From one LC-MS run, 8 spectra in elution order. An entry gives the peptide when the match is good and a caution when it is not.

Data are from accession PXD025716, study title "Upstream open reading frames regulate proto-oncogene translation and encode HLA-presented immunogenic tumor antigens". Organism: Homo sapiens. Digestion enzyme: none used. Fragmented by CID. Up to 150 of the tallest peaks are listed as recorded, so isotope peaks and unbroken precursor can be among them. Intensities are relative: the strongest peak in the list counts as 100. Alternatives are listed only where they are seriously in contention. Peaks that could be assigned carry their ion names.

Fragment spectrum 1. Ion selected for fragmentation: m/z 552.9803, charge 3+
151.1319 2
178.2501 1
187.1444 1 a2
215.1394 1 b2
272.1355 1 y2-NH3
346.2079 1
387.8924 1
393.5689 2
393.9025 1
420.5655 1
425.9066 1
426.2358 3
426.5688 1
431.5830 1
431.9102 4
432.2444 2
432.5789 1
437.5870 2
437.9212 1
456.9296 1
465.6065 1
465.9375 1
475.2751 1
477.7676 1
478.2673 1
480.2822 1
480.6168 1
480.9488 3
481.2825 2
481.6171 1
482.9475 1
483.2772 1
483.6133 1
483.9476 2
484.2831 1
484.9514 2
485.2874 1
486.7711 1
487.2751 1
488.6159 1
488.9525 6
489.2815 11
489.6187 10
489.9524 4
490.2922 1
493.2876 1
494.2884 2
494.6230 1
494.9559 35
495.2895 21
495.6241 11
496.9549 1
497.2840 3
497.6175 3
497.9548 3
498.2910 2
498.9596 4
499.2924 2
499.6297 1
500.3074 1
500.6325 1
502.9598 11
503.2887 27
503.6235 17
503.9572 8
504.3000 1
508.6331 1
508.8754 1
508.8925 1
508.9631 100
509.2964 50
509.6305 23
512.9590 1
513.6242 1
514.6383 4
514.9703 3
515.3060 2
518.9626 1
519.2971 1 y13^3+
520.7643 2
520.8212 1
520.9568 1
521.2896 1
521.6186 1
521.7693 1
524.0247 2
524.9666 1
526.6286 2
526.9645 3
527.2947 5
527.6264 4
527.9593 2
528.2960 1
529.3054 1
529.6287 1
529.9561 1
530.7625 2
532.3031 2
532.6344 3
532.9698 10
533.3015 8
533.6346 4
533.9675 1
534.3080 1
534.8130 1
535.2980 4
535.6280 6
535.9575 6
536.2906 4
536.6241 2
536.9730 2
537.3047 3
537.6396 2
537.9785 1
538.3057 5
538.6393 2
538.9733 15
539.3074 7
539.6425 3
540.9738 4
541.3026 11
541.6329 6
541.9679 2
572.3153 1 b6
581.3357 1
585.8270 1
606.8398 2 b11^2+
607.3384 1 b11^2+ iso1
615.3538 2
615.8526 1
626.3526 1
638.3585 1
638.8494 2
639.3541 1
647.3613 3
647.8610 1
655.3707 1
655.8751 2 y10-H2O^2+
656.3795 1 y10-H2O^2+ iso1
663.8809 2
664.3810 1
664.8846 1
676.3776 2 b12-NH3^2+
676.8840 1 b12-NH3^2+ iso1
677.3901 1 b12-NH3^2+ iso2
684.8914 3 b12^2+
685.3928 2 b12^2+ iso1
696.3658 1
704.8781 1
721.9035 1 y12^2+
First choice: TIGGSRRAAWRRRN
How sure: 0.40
Next best: DRRARKEELRQTV - 0.05; something else - 0.55
Different peptides fit this precursor.

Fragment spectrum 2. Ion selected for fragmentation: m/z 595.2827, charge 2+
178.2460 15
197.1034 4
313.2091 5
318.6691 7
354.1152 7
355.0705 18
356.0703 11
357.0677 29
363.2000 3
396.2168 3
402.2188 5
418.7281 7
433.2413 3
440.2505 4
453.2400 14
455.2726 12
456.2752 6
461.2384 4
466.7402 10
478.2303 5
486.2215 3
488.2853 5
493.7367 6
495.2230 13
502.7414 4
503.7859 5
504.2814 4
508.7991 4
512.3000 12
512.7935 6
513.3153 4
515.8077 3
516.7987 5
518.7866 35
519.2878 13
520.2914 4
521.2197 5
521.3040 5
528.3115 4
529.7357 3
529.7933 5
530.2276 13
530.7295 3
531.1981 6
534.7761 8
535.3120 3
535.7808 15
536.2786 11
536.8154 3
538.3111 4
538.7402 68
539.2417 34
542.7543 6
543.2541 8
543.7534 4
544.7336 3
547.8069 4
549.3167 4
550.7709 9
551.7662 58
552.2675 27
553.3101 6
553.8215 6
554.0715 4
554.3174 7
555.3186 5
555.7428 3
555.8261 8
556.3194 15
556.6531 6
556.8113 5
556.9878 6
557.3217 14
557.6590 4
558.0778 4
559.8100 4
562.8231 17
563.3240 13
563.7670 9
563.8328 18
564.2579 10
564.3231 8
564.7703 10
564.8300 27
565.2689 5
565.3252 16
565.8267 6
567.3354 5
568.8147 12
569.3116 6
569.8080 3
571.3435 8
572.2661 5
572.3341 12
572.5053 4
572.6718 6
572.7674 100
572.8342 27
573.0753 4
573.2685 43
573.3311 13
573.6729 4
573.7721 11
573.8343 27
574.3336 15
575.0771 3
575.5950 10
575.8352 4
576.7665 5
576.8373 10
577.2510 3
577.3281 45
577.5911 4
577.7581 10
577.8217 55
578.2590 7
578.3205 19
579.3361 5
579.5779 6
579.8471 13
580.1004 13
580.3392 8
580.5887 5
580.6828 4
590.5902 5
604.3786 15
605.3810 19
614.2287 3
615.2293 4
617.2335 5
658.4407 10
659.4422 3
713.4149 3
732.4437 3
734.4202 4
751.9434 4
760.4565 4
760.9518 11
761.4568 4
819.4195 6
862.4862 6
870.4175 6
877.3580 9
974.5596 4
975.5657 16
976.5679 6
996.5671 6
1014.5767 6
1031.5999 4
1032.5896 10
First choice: unassigned

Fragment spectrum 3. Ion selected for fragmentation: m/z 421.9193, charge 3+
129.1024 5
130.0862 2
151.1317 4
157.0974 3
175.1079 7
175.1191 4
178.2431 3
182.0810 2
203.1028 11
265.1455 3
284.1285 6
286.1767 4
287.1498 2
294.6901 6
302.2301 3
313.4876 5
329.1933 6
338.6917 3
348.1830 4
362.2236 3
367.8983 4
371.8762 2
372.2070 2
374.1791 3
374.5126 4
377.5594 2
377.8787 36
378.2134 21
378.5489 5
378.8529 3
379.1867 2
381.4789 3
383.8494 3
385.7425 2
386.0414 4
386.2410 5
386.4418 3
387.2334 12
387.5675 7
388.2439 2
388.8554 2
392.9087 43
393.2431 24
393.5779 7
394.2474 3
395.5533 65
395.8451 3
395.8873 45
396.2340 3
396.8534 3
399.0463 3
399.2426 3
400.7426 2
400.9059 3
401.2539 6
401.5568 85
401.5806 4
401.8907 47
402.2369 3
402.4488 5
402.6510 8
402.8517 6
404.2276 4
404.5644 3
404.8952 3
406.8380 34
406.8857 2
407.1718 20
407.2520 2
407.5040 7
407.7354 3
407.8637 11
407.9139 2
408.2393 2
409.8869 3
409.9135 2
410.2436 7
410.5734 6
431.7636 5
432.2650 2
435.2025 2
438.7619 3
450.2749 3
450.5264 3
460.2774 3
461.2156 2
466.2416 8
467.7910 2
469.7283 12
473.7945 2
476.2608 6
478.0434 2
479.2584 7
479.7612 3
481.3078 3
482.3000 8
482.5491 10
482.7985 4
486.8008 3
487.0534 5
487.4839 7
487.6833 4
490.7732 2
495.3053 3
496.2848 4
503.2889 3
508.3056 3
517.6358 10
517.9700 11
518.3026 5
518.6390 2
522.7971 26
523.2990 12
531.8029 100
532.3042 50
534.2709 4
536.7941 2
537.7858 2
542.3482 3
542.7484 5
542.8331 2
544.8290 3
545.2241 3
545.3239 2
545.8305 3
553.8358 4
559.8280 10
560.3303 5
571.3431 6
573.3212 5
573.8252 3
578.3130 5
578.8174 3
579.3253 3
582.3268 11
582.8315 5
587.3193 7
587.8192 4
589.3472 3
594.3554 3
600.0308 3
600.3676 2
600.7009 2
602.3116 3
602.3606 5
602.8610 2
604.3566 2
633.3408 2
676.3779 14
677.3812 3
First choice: no confident match

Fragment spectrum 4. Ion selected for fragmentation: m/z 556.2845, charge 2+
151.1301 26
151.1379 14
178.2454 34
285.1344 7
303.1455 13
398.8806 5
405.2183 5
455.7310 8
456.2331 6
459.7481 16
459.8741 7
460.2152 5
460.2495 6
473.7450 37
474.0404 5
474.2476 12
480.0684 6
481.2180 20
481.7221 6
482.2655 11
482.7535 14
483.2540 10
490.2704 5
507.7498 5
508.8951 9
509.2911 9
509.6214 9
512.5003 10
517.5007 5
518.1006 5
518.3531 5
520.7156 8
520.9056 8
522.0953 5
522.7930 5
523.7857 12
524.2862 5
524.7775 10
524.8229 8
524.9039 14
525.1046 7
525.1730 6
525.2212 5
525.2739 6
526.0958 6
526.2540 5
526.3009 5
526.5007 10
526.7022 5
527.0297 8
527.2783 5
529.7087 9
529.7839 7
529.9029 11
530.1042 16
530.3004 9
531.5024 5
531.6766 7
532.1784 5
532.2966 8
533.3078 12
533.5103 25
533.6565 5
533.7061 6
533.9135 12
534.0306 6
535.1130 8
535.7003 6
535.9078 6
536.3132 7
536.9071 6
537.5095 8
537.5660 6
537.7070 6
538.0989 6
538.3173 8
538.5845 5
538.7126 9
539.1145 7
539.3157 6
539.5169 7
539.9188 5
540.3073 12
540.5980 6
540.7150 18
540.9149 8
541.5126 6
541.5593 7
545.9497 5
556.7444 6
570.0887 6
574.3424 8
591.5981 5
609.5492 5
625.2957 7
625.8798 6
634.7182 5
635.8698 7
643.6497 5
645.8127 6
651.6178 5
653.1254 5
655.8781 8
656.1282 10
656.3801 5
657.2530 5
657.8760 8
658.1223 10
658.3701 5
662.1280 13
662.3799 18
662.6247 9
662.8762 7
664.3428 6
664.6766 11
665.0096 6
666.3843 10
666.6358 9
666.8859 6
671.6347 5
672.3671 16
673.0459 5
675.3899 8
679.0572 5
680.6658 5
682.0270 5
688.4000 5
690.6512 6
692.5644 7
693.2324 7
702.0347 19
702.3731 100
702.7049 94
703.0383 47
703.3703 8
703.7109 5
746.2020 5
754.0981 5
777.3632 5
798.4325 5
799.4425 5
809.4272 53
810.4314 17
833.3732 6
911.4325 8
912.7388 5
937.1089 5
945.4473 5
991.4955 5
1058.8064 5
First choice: unassigned

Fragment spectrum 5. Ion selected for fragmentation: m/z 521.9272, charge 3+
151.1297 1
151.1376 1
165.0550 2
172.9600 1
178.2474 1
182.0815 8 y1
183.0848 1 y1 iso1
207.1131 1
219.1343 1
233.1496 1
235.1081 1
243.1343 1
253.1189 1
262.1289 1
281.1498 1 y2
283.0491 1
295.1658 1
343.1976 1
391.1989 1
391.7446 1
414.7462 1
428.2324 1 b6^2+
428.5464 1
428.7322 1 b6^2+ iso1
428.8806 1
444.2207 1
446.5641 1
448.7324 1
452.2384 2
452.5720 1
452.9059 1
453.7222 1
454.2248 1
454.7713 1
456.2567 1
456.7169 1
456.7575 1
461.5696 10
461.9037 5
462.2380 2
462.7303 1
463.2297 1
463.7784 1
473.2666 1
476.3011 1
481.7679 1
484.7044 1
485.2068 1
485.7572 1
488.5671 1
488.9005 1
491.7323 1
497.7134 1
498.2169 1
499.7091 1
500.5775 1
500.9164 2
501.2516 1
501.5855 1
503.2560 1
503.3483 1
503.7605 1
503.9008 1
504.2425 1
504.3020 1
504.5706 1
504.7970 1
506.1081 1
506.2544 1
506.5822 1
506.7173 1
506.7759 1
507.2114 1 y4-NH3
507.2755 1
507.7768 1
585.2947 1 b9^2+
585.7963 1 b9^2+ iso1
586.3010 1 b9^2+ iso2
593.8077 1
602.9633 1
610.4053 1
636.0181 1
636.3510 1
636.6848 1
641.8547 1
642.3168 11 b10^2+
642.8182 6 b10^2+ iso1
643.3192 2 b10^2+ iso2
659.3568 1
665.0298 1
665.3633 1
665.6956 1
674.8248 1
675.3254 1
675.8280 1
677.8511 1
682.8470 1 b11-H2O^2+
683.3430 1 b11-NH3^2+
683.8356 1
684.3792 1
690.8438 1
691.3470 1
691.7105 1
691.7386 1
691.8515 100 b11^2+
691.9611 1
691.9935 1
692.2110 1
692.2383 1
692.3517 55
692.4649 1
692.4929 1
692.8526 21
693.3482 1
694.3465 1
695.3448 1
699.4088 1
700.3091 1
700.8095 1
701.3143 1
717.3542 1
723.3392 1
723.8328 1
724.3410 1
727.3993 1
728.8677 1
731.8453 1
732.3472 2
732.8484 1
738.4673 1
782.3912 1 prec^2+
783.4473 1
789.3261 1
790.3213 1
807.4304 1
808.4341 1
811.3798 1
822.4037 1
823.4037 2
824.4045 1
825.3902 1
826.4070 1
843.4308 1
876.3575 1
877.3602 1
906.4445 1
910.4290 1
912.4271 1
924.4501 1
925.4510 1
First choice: RRWLQDNAENVY
How sure: 0.90
Precursor error: +0.5 ppm

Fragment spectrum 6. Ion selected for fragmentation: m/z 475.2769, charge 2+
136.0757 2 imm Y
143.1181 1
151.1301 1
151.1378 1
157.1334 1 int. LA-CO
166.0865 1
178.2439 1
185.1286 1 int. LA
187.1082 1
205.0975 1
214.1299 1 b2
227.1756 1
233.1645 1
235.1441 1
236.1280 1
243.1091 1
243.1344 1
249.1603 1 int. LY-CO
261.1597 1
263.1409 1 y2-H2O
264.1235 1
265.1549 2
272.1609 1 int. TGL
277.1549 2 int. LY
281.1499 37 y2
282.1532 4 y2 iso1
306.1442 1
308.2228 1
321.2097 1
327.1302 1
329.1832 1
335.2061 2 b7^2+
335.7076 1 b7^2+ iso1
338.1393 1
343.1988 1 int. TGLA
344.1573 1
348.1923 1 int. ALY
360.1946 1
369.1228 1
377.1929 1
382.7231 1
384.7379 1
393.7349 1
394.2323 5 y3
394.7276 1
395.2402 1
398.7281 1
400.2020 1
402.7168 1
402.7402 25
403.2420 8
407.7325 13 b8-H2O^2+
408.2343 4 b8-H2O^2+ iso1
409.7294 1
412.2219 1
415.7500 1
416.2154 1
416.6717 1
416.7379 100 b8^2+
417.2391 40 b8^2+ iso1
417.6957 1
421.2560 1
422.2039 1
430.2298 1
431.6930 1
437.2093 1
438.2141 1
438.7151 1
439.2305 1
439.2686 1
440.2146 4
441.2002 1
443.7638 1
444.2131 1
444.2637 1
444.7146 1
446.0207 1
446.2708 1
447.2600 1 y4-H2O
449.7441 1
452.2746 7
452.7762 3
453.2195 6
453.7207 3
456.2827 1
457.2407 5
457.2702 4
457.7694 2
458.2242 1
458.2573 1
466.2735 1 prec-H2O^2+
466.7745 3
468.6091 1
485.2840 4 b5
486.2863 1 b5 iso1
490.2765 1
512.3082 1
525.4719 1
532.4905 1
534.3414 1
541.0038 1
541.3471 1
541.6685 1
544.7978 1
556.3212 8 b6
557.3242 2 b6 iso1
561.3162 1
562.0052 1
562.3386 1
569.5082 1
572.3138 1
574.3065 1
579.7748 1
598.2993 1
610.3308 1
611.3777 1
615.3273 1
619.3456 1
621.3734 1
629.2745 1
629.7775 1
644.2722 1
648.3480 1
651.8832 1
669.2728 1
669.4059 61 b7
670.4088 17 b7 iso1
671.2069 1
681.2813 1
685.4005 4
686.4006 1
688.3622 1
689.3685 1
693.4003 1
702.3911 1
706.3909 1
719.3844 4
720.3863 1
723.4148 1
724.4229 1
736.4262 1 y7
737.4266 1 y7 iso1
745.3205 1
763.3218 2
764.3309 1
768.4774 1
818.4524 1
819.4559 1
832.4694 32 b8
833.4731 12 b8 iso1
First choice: GRTGLALYV
How sure: 0.85
Next best: something else - 0.15
Precursor error: -0.0 ppm

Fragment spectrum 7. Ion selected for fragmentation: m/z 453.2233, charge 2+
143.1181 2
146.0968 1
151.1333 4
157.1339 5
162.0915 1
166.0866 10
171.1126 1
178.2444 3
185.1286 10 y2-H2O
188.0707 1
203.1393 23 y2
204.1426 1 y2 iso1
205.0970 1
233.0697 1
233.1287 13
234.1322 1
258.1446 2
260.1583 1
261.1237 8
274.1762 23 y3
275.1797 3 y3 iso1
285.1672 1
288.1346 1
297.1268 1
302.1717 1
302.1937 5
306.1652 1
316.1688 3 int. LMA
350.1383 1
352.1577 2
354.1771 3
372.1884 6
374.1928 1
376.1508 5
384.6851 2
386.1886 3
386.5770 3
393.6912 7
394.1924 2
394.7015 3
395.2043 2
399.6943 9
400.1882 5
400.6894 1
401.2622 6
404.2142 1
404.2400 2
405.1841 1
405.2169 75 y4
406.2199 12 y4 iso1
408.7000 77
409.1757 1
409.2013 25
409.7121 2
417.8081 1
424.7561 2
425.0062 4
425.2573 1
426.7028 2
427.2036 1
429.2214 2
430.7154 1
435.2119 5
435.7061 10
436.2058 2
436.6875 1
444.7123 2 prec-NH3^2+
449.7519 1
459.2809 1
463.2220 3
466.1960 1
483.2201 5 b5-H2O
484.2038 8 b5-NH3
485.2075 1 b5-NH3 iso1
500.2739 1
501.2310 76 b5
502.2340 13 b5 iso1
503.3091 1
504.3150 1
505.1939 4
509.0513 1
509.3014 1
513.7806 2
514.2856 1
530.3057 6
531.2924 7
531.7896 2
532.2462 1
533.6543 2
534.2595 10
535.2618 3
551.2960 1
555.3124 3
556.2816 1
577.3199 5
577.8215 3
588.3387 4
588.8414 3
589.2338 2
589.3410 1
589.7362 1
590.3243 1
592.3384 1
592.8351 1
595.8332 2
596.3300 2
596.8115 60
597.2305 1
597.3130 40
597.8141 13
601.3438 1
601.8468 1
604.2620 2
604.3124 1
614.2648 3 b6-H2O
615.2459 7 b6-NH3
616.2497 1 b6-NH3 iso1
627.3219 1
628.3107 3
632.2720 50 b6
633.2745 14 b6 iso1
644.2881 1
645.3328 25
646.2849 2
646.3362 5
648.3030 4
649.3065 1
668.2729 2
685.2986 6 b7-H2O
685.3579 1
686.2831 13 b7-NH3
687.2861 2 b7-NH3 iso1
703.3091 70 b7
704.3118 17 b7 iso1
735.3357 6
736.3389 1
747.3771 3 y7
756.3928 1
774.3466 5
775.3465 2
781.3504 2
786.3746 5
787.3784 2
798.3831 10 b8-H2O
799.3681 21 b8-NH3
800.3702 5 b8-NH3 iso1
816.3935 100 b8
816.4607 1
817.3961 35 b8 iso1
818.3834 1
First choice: TGDNLMALA
How sure: 0.95
Precursor error: -0.4 ppm

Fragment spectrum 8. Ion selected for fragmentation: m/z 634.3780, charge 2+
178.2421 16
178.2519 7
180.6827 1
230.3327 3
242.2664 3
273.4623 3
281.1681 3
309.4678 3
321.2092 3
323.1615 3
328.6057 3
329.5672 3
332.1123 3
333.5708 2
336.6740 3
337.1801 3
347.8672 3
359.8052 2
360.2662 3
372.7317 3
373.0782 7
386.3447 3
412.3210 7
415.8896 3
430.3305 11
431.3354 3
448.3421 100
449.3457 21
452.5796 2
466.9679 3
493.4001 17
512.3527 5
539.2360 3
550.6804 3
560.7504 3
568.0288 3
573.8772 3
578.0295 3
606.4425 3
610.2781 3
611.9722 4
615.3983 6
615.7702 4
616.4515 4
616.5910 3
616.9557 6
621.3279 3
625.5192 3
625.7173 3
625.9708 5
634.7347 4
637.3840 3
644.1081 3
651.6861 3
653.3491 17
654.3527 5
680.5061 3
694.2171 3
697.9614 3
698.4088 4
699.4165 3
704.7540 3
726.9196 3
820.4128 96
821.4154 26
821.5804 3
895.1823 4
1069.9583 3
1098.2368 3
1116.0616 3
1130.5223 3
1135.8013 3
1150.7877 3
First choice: no reliable match